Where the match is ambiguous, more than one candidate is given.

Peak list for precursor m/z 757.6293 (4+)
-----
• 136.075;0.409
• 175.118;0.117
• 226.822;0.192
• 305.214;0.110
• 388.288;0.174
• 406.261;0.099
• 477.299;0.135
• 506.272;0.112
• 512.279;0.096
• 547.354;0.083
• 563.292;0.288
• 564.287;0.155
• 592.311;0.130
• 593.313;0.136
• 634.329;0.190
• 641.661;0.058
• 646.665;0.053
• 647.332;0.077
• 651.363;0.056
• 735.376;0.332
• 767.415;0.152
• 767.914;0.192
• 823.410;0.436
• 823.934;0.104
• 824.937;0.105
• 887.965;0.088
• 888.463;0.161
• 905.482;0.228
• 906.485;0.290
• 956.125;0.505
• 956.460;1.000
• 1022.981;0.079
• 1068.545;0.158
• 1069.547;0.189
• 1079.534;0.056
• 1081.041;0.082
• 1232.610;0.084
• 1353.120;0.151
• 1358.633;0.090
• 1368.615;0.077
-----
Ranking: no confident match
Measured neutral mass: 3026.488 Da

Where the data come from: Protein cleavage by trypsin. The mass spectrometer used for acquisition was Orbitrap Fusion Lumos.